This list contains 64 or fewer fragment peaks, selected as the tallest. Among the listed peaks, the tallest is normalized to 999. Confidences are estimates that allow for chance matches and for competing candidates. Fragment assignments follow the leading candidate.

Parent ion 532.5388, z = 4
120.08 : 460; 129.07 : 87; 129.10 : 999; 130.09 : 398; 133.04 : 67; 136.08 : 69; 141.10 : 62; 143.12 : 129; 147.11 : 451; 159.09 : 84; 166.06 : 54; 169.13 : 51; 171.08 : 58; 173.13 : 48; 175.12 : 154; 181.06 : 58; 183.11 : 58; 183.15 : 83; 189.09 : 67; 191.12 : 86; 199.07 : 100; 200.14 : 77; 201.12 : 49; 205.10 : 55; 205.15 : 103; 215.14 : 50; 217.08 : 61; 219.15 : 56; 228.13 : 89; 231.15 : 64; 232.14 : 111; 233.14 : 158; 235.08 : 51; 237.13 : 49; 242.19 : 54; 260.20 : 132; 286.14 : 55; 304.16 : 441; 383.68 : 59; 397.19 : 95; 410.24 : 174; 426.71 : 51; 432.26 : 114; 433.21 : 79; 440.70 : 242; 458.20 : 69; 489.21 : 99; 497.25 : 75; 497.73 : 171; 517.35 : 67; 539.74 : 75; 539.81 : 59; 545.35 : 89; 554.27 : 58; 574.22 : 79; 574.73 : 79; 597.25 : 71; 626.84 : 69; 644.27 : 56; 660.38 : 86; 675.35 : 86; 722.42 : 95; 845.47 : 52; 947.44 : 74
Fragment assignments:
y1: 147.11
y2: 260.20
y9²⁺: 539.81
y11²⁺: 626.84
b4: 432.26
b5: 545.35
b6: 660.38
y1-H2O: 129.10
y1-NH3: 130.09
y2-H2O: 242.19
y12-NH3²⁺: 675.35
a5: 517.35
int(GID): 286.14
int(FGID): 433.21
immonium F: 120.08
Matches:
1) KVFGIDTNSSSRPNHNIIK: probable
Error: +1.3 ppm | Backbone bonds with an ion: 7 of 18 | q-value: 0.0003 | Precursor neutral mass: 2126.126 Da

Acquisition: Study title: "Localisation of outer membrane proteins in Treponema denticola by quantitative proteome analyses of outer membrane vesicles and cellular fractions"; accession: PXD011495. This sample is of Treponema denticola ATCC 35405 origin. Sample conditions: strain: ATCC 35405. Peptides were generated by digestion with trypsin. Instrument: Q Exactive, HCD.